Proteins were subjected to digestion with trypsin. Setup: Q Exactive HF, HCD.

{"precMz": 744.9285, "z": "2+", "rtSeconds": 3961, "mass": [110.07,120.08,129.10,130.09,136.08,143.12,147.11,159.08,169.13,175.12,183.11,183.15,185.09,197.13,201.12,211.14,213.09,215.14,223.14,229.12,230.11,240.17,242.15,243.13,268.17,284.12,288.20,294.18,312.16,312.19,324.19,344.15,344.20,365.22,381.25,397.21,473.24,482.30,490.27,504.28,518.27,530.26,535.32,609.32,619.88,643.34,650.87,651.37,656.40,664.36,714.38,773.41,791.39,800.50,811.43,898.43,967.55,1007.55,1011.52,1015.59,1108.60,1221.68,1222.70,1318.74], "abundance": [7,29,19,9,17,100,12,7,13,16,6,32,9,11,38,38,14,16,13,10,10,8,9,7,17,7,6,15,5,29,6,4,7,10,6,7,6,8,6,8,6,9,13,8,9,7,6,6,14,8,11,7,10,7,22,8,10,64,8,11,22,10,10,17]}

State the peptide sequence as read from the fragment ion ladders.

Precursor: m/z 744.9285; charge: 2+; neutral mass: 1487.842 Da.

y ladder from the C-terminus, baseline water + proton = 19.018:
y1 147.11: +128.09 = K
y2 294.18: +147.07 = F
y3 365.22: +71.04 = A
y5 535.32: +170.10 = a gap that fits A + V, or G + L/I (order open)
y6 664.36: +129.04 = E
y7 811.43: +147.07 = F
y9 1007.55: +196.12 = a gap that fits P + V (order open)
y10 1108.60: +101.05 = T
y11 1221.68: +113.08 = L/I
y12 1318.74: +97.06 = P
Final y -> MH+: 170.11 = L/I with the terminal +57.02

b ions: N-terminus first, starting mass one proton (1.007):
b? 268.17: +267.16 = residues not identified by this step
b? 381.25: +113.08 = L/I
b? 482.30: +101.05 = T

Together the steps give (cam)-LPLT<196.12>FE<170.10>AFK, with each open stretch written as its mass. L = Leu or Ile.

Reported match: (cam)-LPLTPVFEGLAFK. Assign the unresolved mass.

196.12: PV, 196.121 by calculation
170.10: GL, 170.106 by calculation
Calculated mass 1487.839 Da; observed 1487.842 Da.

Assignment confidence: fairly confident, 85%
Annotation:
120.08	immonium F
129.10	y1-H2O
130.09	y1-NH3
143.12	a1
147.11	y1
169.13	int. PV-CO
183.15	int. PL-CO
197.13	int. PV
211.14	int. PL
215.14	int. LT
240.17	a2
242.15	int. GLA
268.17	b2
294.18	y2
312.19	int. PLT
344.20	int. PVF
365.22	y3
381.25	b3
397.21	y7-H2O++
473.24	int. PVFE
482.30	b4
504.28	y9++
530.26	int. PVFEG
535.32	y5
643.34	int. PVFEGL
650.87	y12-H2O++
651.37	y12-NH3++
664.36	y6
811.43	y7
1007.55	y9
1108.60	y10
1221.68	y11
1318.74	y12